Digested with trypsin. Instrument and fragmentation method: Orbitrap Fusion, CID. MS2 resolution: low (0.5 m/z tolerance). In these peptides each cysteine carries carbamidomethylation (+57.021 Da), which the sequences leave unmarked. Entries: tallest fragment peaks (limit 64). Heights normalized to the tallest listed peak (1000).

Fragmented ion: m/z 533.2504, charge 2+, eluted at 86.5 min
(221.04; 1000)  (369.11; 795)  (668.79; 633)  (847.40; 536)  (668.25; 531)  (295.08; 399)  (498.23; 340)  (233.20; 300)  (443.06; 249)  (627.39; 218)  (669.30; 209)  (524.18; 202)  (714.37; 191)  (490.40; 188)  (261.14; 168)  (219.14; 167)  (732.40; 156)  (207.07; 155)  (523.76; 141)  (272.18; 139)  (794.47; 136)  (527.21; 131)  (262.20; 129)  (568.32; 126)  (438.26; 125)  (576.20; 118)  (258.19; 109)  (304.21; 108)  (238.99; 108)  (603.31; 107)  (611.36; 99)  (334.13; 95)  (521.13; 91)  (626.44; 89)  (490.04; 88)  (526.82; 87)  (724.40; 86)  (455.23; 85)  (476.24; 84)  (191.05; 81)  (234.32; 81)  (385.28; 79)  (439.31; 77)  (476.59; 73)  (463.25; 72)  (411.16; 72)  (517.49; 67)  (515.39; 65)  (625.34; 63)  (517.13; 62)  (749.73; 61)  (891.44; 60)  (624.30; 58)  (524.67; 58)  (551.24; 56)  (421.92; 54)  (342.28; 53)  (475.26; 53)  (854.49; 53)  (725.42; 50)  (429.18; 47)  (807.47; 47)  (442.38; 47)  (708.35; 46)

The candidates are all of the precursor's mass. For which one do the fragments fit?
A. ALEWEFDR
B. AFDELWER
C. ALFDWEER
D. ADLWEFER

B fits best. Tally of matched b and y ions: 2 for A, 11 for B, 3 for C and 3 for D.

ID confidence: almost certain
Fragment annotation:
304.21,y2
490.40,y3
603.31,y4
732.40,y5
847.40,y6
498.23,y7²⁺
219.14,b2
334.13,b3
463.25,b4
576.20,b5
891.44,b7
714.37,y5-H2O
191.05,a2
524.18,precursor-H2O²⁺